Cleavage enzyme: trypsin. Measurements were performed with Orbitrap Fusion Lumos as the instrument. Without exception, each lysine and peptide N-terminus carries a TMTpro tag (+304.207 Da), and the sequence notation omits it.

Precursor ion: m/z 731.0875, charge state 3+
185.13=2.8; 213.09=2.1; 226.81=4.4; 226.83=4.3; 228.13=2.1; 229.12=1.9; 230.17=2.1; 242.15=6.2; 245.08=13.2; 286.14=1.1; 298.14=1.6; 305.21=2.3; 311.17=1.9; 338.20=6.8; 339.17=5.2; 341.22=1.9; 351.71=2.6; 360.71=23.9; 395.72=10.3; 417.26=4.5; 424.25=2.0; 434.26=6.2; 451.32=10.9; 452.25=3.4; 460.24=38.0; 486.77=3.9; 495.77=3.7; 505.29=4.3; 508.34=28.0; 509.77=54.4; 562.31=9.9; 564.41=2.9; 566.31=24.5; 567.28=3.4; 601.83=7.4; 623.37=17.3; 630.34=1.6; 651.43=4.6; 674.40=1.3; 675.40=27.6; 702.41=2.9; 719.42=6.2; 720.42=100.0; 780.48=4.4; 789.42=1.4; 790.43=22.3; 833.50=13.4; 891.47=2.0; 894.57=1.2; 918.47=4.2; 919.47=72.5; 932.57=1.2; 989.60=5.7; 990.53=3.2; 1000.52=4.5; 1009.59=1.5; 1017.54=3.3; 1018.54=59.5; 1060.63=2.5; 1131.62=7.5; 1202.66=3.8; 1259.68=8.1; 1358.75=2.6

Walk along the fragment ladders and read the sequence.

Precursor m/z 731.0875, charge 3+, neutral mass 2190.241 Da.

Series: y; read from: C-terminus; start: water plus a proton (19.018):
y1 451.32: +432.30 = K(+304.21)
y2 508.34: +57.02 = G
y3 623.37: +115.03 = D
y4 720.42: +97.05 = P
y5 833.50: +113.08 = L/I
y6 932.57: +99.07 = V
y7 989.60: +57.03 = G
y8 1060.63: +71.03 = A
From the last y ion to the intact peptide (MH+): 1130.62 = a gap (residues unknown)

b-ion series, N-terminus onward, starting at 1.007 (a proton):
b1 434.26: +433.25 = E with the terminal +304.21
b2 505.29: +71.03 = A
b3 562.31: +57.02 = G
b4 675.40: +113.09 = L/I
b5 790.43: +115.03 = D
b6 919.47: +129.04 = E
b7 1018.54: +99.07 = V
b8 1131.62: +113.08 = L/I
b9 1202.66: +71.04 = A
b10 1259.68: +57.02 = G
b11 1358.75: +99.07 = V

The sequence assigned to this spectrum is EAGIDEVIAGVLPDGK, and its computed mass is 2190.239 Da. These steps cannot tell L from I.

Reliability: 0.99
What each peak is: y4 720.42 | b6 919.47 | b7 1018.54 | y2 508.34 | b4 675.40 | y4(2+) 360.71 | b5 790.43 | y3 623.37 | y5 833.50 | int DE 245.08 | y1 451.32 | b3 562.31 | b10 1259.68 | b8 1131.62 | b1 434.26 | int AGI 242.15 | y7 989.60 | b7-18 1000.52 | y5(2+) 417.26 | b2 505.29 | b9 1202.66 | y4-18 702.41 | int IA 185.13 | b11 1358.75 | y4-18(2+) 351.71 | y8 1060.63 | intact tag 305.21 | int AGV 228.13 | int PD 213.09 | a6 891.47 | int VIAG 341.22 | int ID 229.12 | y6 932.57 | int GID 286.14